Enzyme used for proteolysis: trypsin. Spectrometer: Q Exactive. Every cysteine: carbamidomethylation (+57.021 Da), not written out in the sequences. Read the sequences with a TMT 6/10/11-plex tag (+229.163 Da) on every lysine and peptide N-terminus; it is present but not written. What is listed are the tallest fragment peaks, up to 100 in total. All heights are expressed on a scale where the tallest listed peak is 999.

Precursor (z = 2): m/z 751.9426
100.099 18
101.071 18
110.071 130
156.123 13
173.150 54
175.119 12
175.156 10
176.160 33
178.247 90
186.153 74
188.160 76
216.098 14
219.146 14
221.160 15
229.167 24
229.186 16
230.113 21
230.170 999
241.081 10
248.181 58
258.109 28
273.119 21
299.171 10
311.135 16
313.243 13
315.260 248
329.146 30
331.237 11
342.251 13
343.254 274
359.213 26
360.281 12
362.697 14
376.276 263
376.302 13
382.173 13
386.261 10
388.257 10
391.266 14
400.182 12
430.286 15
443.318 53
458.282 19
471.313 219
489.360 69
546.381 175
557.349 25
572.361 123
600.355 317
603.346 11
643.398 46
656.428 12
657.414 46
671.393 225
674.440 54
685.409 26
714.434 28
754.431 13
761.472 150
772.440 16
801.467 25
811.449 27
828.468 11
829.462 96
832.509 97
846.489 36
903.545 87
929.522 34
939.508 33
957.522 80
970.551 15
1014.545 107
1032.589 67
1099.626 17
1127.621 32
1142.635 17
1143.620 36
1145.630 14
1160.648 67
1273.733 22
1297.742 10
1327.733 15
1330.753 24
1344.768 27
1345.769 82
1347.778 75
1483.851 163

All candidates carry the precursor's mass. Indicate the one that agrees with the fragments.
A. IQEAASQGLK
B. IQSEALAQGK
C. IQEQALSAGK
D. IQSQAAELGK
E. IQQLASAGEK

Final answer: A, IQEAASQGLK.

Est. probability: 90%
Peak identities: Q immonium (101.071); internal SQ (216.098); internal AAS (230.113); tag ion (230.170); internal QE (258.109); internal SQG (273.119); internal QGL (299.171); internal QEA-H2O (311.135); a1 (315.260); internal QEA (329.146); b1 (343.254); y1 (376.276); internal QEAA (400.182); a2 (443.318); b2 (471.313); y2 (489.360); y3 (546.381); a3 (572.361); b3 (600.355); a4 (643.398); y4-H2O (656.428); y4-NH3 (657.414); b4 (671.393); y4 (674.440); y5 (761.472); a6 (801.467); b6-H2O (811.449); b6 (829.462); y6 (832.509); y7 (903.545); a7 (929.522); b7-H2O (939.508); b7 (957.522); b8 (1014.545); y8 (1032.589); a9 (1099.626); b9 (1127.621); y9-H2O (1142.635); y9-NH3 (1143.620); y9 (1160.648)